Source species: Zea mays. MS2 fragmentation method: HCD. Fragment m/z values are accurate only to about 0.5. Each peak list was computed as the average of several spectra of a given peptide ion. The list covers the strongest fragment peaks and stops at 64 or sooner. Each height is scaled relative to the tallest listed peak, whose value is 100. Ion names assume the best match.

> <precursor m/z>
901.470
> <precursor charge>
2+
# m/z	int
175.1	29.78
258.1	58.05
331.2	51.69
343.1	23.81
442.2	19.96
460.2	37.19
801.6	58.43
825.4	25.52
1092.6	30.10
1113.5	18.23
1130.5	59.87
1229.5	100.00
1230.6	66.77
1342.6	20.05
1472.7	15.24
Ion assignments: {"b3": 258.1, "y3": 331.2, "a4": 343.1, "y4-18": 442.2, "y4": 460.2, "y15^2": 801.6, "b8": 825.4, "y10": 1092.6, "b11-17": 1113.5, "b11": 1130.5, "y11 or b12": 1229.5, "b13": 1342.6}
Leading candidate: SLGLSDHDFSAVIEALK
Confidence: confident, 99%
Formula: C80H128N20O27
Explained intensity: 82%
Backbone bonds with an ion: 7 of 16